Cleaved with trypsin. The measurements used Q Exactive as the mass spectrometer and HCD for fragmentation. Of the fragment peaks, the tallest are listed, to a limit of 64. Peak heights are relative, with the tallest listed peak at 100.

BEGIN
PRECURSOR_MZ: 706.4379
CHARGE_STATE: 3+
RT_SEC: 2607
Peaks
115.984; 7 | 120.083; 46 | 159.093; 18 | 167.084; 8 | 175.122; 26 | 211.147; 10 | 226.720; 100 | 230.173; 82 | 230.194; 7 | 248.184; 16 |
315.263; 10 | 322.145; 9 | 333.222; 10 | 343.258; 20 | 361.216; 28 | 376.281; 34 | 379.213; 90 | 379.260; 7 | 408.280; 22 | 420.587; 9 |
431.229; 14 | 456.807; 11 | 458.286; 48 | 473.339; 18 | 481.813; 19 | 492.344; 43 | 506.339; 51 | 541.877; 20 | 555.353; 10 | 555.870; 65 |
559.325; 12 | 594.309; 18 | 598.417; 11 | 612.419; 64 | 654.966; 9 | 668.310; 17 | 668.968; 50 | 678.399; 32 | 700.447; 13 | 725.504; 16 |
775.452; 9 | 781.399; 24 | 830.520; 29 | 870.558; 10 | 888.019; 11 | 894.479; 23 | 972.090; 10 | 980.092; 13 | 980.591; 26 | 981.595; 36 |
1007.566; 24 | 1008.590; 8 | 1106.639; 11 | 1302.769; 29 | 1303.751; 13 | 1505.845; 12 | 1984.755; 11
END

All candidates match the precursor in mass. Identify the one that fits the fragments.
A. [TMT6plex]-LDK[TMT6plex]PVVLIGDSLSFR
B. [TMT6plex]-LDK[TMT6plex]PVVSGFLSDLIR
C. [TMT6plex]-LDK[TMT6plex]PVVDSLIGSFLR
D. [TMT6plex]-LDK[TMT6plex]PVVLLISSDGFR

Option: D; peptide: [TMT6plex]-LDK[TMT6plex]PVVLLISSDGFR. Matched b and y ions stand at 17 for A, 13 for B, 13 for C and 20 for D.

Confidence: 0.99
Matched peaks: y1 at 175.122, y3 at 379.213, y6 at 668.310, y7 at 781.399, y8 at 894.479, y9 at 1007.566, y10 at 1106.639, y12 at 1302.769, y13(2+) at 830.520, y14(2+) at 888.019, b1 at 343.258, b2 at 458.286, b3(2+) at 408.280, b4(2+) at 456.807, b5(2+) at 506.339, b6(2+) at 555.870, b7(2+) at 612.419, b8(2+) at 668.968, b9(2+) at 725.504, b14(2+) at 972.090, a1 at 315.263, precursor-H2O(3+) at 700.447, imm. F at 120.083, whole tag at 230.173, y12 13C at 1303.751